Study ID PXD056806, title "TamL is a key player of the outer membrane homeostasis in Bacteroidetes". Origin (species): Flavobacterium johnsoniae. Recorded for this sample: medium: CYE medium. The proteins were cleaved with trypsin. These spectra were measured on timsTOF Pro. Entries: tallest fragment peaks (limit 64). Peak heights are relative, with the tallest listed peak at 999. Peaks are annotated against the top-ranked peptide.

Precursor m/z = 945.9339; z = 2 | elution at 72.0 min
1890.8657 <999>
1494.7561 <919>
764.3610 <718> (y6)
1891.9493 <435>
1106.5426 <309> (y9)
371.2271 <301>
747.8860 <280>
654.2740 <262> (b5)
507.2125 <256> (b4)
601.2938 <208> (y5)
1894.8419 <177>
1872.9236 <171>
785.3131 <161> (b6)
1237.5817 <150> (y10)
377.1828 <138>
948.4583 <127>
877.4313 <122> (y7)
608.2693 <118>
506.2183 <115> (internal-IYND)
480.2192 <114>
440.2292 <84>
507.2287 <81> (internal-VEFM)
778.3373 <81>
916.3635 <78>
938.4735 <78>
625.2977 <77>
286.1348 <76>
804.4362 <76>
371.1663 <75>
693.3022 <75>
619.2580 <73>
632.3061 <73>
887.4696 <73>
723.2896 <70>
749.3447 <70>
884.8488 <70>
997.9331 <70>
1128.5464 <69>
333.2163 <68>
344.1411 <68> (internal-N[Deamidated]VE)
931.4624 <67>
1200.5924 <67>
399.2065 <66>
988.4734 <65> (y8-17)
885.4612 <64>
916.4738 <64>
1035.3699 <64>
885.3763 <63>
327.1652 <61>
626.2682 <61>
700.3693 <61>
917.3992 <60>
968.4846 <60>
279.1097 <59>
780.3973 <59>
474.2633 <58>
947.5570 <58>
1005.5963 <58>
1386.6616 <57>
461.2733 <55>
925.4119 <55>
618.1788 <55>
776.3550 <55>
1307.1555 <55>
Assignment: YN[Deamidated]VEFMTQIYNDQPK
Assignment confidence: favoured
Observed mass: 1889.853 Da